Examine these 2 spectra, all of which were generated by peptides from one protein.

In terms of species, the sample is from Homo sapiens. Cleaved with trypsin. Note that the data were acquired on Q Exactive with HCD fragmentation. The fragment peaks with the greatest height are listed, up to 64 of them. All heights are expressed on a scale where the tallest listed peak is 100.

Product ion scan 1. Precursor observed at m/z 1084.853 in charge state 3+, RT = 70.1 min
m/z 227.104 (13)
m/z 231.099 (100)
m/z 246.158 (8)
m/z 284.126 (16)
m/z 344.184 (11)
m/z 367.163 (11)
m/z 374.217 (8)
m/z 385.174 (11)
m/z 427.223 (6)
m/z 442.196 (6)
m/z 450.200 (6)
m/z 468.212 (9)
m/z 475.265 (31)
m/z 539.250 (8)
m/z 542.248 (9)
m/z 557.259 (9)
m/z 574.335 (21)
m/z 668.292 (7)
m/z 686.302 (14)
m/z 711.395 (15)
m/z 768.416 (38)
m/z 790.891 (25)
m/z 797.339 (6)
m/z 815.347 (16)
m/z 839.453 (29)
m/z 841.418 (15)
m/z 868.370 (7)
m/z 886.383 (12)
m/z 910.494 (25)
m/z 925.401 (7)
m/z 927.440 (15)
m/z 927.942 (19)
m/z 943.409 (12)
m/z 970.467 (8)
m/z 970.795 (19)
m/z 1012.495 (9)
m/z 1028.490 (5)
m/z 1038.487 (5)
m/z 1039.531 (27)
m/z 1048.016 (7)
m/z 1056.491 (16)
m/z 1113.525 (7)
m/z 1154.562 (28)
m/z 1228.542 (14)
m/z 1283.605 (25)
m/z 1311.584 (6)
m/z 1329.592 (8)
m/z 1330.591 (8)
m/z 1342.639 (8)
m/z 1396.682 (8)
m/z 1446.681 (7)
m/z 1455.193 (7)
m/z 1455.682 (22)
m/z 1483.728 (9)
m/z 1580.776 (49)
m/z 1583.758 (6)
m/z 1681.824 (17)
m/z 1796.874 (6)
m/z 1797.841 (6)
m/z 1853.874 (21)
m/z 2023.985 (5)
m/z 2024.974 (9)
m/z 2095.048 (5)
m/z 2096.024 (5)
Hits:
  TEIPEGTTAEEAGIGDTPSLEDEAAGHVTQAR (confidence 0.99)
Explained peaks: 227.104 = int(PE); 231.099 = b2; 246.158 = y2; 284.126 = int(PEG); 344.184 = b3; 374.217 = y3; 385.174 = int(PEGT); 427.223 = int(PSLE); 475.265 = y4; 542.248 = int(PSLED); 557.259 = int(PEGTTA); 574.335 = y5; 711.395 = y6; 768.416 = y7; 790.891 = y15++; 839.453 = y8; 841.418 = y16++; 910.494 = y9; 927.440 = y18++; 927.942 = y18++ isotope; 1012.495 = y20++; 1039.531 = y10; 1048.016 = y21++; 1154.562 = y11; 1283.605 = y12; 1396.682 = y13; 1446.681 = y29-NH3++; 1455.193 = y29++; 1455.682 = y29++ isotope; 1483.728 = y14; 1580.776 = y15; 1681.824 = y16; 1853.874 = y18; 2023.985 = y20; 2024.974 = y20 isotope

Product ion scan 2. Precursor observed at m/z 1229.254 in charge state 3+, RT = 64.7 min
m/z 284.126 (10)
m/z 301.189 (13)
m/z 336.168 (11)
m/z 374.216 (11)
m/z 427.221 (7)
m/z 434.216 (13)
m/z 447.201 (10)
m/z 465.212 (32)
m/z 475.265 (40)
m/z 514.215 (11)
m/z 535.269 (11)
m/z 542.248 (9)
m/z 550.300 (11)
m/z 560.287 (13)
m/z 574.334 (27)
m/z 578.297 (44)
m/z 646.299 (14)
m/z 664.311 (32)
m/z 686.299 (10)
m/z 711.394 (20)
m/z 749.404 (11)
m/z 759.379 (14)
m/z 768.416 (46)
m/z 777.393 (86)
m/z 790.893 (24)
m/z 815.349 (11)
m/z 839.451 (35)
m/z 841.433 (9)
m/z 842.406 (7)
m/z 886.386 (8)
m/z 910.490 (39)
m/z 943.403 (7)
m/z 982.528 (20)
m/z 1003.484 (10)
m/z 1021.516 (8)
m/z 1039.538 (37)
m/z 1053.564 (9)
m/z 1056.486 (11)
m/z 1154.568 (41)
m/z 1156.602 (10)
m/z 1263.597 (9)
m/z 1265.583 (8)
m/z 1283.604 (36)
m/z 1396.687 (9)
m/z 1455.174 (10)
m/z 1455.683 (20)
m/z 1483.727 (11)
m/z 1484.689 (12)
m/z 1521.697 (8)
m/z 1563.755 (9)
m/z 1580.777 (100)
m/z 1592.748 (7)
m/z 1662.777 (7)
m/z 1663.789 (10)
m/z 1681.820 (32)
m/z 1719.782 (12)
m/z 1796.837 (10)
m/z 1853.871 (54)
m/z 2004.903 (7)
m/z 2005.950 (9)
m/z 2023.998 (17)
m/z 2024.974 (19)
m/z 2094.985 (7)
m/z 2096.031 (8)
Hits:
  AQPHTEIPEGTTAEEAGIGDTPSLEDEAAGHVTQAR (confidence 0.99)
Explained peaks: 284.126 = int(PEG); 336.168 = int(PHT); 374.216 = y3; 427.221 = int(PSLE); 434.216 = b4; 465.212 = int(PHTE); 475.265 = y4; 535.269 = b5; 542.248 = int(PSLED); 574.334 = y5; 578.297 = int(PHTEI); 646.299 = b6-H2O; 664.311 = b6; 711.394 = y6; 759.379 = b7-H2O; 768.416 = y7; 777.393 = b7; 790.893 = y15++; 839.451 = y8; 910.490 = y9; 1003.484 = b9; 1021.516 = y10-H2O; 1039.538 = y10; 1154.568 = y11; 1265.583 = y12-H2O; 1283.604 = y12; 1396.687 = y13; 1455.174 = y29++; 1455.683 = y29++ isotope; 1483.727 = y14; 1563.755 = y15-NH3; 1580.777 = y15; 1662.777 = b16; 1663.789 = y16-H2O; 1681.820 = y16; 1719.782 = b17; 1796.837 = y17; 1853.871 = y18; 2004.903 = b20; 2005.950 = y20-H2O; 2023.998 = y20; 2094.985 = y21

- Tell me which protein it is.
  Isoform Tau-C of Microtubule-associated protein tau (MAPT, P10636-5).

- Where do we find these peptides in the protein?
  AQPHTEIPEGTTAEEAGIGDTPSLEDEAAGHVTQAR (91-126), TEIPEGTTAEEAGIGDTPSLEDEAAGHVTQAR (95-126).

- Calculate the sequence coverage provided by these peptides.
  They account for 36 of the protein's 410 residues (9%).